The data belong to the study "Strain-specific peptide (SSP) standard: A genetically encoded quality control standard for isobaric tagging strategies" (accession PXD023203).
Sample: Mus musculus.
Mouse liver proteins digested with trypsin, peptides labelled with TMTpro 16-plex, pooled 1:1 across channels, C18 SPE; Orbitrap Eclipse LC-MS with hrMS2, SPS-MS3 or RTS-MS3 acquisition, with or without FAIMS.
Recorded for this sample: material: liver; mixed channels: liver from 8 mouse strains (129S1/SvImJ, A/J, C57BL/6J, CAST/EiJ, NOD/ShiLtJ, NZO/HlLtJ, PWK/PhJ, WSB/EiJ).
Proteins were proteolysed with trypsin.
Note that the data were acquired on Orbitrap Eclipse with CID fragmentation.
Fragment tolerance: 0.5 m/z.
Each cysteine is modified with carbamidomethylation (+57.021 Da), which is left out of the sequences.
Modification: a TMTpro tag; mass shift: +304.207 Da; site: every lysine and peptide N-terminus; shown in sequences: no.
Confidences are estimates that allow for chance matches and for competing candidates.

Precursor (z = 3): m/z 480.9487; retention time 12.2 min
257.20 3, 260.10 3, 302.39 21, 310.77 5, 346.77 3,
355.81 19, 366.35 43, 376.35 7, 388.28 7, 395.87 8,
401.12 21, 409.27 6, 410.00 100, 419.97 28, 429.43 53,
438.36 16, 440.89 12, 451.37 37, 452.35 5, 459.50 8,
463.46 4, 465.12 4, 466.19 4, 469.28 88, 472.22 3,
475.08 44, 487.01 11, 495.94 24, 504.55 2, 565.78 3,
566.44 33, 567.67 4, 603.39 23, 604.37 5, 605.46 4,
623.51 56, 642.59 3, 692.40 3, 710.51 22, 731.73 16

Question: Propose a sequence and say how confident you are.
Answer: AVQQSGDK
Probability correct: 99%
Other possibilities: none close

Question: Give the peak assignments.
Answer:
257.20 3 ?, 260.10 3 ?, 302.39 21 b3(2+), 310.77 5 ?, 346.77 3 ?,
355.81 19 y4(2+), 366.35 43 b4(2+), 376.35 7 b1, 388.28 7 ?, 395.87 8 ?,
401.12 21 ?, 409.27 6 ?, 410.00 100 b5(2+), 419.97 28 y5(2+), 429.43 53 b6-18(2+),
438.36 16 b6(2+), 440.89 12 ?, 451.37 37 y1, 452.35 5 y1 iso1, 459.50 8 ?,
463.46 4 ?, 465.12 4 ?, 466.19 4 ?, 469.28 88 ?, 472.22 3 ?,
475.08 44 parent-18(3+), 487.01 11 b7-18(2+), 495.94 24 b7(2+), 504.55 2 ?, 565.78 3 ?,
566.44 33 y2, 567.67 4 ?, 603.39 23 b3, 604.37 5 b3 iso1, 605.46 4 ?,
623.51 56 y3, 642.59 3 ?, 692.40 3 ?, 710.51 22 y4, 731.73 16 ?

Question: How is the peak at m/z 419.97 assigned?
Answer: m/z 419.97 is labelled y5(2+), which refers to the last 5 residues (QSGDK), charge 2+.

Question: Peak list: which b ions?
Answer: b1, b3, b4, b5, b6 and b7.

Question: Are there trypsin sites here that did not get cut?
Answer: It has none.

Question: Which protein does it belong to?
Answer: UPF0729 protein C18orf32 homolog (Q91WE4), residues 36 to 43.